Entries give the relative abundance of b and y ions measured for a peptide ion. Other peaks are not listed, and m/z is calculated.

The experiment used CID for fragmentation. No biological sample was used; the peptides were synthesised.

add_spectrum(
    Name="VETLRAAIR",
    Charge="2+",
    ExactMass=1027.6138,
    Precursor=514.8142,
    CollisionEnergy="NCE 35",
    ms2=[(175.119,20,"y1"),(215.642,1,"y4^2+"),(229.118,9,"b2"),(288.203,3,"y2"),(293.693,2,"y5^2+"),(330.166,4,"b3"),(350.235,3,"y6^2+"),(359.240,5,"y3"),(371.216,2,"b7^2+"),(400.759,100,"y7^2+"),(430.277,18,"y4"),(443.250,1,"b4"),(465.280,4,"y8^2+"),(586.378,1,"y5"),(599.351,7,"b5"),(670.388,2,"b6"),(741.425,14,"b7"),(800.510,2,"y7"),(854.509,46,"b8")]
)

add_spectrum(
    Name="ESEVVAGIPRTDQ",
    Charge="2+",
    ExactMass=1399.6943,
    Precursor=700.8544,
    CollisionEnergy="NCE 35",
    ms2=[(346.124,3,"b3"),(363.151,3,"y3"),(429.227,5,"y8^2+"),(445.193,11,"b4"),(519.252,5,"y4"),(528.296,8,"y10^2+"),(544.261,19,"b5"),(570.306,5,"b11^2+"),(592.817,3,"y11^2+"),(615.298,24,"b6"),(616.305,100,"y5"),(627.820,46,"b12^2+"),(636.333,11,"y12^2+"),(672.320,11,"b7"),(729.389,19,"y6"),(785.404,41,"b8"),(786.410,11,"y7"),(1038.558,11,"b10"),(1139.605,8,"b11"),(1254.632,19,"b12")]
)

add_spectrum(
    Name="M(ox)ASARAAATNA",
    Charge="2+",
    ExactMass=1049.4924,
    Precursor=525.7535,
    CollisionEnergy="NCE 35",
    ms2=[(204.098,13,"y2"),(219.080,5,"b2"),(305.146,18,"y3"),(306.112,4,"b3"),(337.683,1,"y7^2+"),(373.684,6,"b8^2+"),(376.183,19,"y4"),(377.149,6,"b4"),(424.208,13,"b9^2+"),(447.220,6,"y5"),(452.236,2,"y10^2+"),(481.230,100,"b10^2+"),(533.250,3,"b5"),(604.287,8,"b6"),(674.358,8,"y7"),(675.324,35,"b7"),(745.395,5,"y8"),(746.361,34,"b8"),(832.427,7,"y9"),(847.409,35,"b9")]
)